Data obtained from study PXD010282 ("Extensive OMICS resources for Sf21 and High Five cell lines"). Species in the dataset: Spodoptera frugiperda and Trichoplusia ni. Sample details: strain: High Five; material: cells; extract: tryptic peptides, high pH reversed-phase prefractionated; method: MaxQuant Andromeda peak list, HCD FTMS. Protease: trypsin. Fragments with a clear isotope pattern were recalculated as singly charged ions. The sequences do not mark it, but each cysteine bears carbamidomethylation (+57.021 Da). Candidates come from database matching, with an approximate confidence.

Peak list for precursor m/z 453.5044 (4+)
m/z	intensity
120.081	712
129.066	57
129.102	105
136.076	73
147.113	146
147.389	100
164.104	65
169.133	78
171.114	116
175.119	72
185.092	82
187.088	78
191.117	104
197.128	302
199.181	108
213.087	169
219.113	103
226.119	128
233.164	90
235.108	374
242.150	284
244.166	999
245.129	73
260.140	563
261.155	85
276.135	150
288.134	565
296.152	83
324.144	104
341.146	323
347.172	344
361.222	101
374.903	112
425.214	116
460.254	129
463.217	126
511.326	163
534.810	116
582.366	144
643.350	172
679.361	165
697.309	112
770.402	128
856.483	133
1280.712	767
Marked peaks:
y2 244.17
y12 1280.71
F immonium 120.08
int GAFA 347.17
b3 242.15
int PD 213.09
y5 511.33
int GAF 276.14
y1 147.11
y6 582.37
y8 856.48
b5 460.25
int APG 226.12
b2 171.11
y1-H2O 129.10
int AF-CO 191.12
int AF 219.11
int PD-CO 185.09
int GA 129.07
Best candidate: IGAFAAPDVIHHAPGLPK
Confidence: confident
Formula: C85H131N23O21
Calculated monoisotopic mass: 1809.9890 Da
Precursor error: -0.3 ppm
Source protein: Acetyl-coenzyme A synthetase (LOC113494016, A0A7E5VHY8)
Location: 607-624
Measured neutral mass: 1809.988 Da
Order not shown by the fragments: I1-G2, F4-A5, P7-I10, P14-L16